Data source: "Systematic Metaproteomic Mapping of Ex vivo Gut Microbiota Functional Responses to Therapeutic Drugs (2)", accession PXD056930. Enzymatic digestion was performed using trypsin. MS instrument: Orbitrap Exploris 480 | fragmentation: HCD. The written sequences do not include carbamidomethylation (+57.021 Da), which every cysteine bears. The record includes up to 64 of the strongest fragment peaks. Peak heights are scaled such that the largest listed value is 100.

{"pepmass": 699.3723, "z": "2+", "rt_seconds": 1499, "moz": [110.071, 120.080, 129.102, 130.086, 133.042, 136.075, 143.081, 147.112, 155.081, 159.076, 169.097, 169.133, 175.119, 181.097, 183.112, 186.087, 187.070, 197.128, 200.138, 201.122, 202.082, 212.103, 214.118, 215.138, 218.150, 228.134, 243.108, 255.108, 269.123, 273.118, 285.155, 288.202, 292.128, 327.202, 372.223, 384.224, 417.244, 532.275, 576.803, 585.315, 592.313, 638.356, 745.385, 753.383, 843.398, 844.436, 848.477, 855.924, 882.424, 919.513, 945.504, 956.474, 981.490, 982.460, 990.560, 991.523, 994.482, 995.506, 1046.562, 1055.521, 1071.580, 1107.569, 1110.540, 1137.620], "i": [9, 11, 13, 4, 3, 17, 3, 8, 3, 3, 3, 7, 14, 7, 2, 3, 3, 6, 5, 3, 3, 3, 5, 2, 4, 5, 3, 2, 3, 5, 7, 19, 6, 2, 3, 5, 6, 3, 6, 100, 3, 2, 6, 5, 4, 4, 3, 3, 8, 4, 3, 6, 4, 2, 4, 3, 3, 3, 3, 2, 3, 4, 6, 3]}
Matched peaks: 175.12: y1 +R, 288.20: y2 +I, 417.24: y3 +E, 532.28: y4 +D, 585.32: y10²⁺, 981.49: b9, 1110.54: b10 +E, 843.40: y7-NH3, 956.47: y8-NH3, 576.80: y10-NH3²⁺, 201.12: a2, 169.13: PV-CO internal, 197.13: PV internal, 638.36: PVIGRD internal
Ranking:
1) LDPVIGRDDEIR	highly likely
Chemical formula: C59H100N18O21 | Theoretical neutral mass: 1396.7310 Da